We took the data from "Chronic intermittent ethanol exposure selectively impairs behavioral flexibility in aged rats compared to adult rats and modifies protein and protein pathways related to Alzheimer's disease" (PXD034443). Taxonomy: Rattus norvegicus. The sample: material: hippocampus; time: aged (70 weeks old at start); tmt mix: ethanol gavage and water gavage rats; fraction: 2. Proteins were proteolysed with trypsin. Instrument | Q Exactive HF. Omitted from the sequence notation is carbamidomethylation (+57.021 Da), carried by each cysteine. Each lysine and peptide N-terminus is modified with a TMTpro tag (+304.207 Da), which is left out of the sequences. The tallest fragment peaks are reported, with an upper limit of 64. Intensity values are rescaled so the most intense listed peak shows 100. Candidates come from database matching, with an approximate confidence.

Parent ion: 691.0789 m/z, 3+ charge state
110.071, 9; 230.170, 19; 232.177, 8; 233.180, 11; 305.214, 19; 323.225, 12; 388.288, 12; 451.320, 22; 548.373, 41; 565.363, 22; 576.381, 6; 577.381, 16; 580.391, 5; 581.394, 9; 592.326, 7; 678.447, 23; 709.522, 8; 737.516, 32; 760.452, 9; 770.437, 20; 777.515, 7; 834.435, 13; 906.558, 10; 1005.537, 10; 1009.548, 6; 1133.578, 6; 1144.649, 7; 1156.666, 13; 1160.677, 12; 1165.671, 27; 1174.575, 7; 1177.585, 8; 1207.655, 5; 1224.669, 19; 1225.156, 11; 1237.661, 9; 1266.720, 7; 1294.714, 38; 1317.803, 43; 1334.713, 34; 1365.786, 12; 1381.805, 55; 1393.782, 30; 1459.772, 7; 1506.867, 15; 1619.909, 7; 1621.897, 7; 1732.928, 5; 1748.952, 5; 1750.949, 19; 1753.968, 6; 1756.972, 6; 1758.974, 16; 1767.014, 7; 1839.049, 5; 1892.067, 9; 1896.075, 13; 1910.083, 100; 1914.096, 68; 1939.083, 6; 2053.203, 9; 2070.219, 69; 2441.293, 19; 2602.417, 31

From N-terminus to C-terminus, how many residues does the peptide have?
Peptide length = 10 residues.

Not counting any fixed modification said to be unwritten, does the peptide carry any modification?
No modification to report.

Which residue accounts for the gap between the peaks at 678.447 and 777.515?
The gap equals 99.068 and corresponds to valine (V), which has a residue mass of 99.068.

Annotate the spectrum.
451.320 → y1
565.363 → y2
678.447 → y3
777.515 → y4
906.558 → y5
1237.661 → y8
1334.713 → y9
737.516 → b1
1165.671 → b5
1294.714 → b6
1393.782 → b7
1506.867 → b8
709.522 → a1
1266.720 → a6
1365.786 → a7
305.214 → cleaved tag

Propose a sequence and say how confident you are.
KPSEDEVLNK
Confidence: almost certain
Other possibilities: none found

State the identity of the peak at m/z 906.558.
What appears at m/z 906.558 is y5, namely the last 5 residues (EVLNK), charge 1+.